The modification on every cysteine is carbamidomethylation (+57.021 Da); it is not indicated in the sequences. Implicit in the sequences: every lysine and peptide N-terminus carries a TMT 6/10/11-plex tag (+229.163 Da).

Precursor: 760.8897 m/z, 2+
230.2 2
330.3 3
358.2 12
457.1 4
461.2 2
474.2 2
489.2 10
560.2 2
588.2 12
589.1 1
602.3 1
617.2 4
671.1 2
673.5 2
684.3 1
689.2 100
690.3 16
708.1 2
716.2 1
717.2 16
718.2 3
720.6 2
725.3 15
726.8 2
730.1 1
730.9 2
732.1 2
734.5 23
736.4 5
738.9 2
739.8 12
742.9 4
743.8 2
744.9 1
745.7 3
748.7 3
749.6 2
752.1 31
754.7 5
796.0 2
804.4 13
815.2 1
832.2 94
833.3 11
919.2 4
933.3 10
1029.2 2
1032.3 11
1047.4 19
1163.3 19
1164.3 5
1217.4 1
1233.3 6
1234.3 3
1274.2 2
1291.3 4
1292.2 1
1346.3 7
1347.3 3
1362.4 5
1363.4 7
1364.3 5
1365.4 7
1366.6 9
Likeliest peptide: QMVEDSQWLR (99%)
Molecular formula: C63[13C]4H106N17[15N]O20S
Theoretical neutral mass: 1519.7656 Da
Mass error: -0.5 ppm
Matched intensity: 74%
Backbone bonds with an ion: 9 of 9
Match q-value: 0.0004
Neutral mass: 1519.765 Da
Stretches of unproven order: none
Peaks accounted for: 689.2 y5, 832.2 b5, 752.1 prec-H2O^2, 1163.3 y9, 1047.4 b7, 717.2 b4, 690.3 y5 13C, 804.4 y6, 358.2 b1, 588.2 b3, 1032.3 y8, 833.3 b5 13C, 489.2 b2, 933.3 y7, 1346.3 b9, 1233.3 b8, 1164.3 y9 13C, 919.2 b6, 457.1 y3-NH3, 1347.3 b9 13C, 330.3 a1, 718.2 b4 13C, 1234.3 b8 13C, 1029.2 b7-H2O, 474.2 y3, 461.2 a2, 589.1 b3 13C, 602.3 y4

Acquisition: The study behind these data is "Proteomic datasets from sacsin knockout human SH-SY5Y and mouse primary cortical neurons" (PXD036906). Organism(s): Mus musculus. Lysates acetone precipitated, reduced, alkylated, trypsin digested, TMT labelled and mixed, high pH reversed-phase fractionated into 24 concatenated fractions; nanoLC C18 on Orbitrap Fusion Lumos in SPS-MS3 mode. Proteins were digested with trypsin. Fragmentation method: CID. Fragment m/z values are accurate only to about 0.5.